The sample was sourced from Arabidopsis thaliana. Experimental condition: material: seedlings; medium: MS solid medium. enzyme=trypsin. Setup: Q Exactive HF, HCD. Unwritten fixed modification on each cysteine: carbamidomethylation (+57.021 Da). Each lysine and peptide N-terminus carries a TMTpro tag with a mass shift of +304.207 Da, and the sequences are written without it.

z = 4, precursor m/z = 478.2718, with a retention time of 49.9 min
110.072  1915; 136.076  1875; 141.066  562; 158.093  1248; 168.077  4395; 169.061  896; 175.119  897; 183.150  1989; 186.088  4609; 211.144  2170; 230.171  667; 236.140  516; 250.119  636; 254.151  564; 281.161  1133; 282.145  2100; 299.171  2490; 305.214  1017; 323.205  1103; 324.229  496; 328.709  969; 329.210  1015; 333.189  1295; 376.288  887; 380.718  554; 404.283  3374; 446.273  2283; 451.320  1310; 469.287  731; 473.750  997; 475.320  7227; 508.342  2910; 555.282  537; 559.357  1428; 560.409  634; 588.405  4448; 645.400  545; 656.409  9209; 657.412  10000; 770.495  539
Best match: VALVNYGEDHGK [firm, 99%]
Mods: only the fixed ones
Cleavages seen: 9 of 11
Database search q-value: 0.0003
Precursor neutral mass: 1909.058 Da
Peak labels: {"y1 +K": 451.32, "y2 +G": 508.34, "y3 +H": 645.40, "y3++": 323.21, "y4++ +D": 380.72, "y4+++": 254.15, "y6++ +GE": 473.75, "y7++ +Y": 555.28, "b1 +V": 404.28, "b2 +A": 475.32, "b3 +L": 588.41, "a1": 376.29, "a3": 560.41, "H immonium": 110.07, "Y immonium": 136.08, "tag ion": 305.21}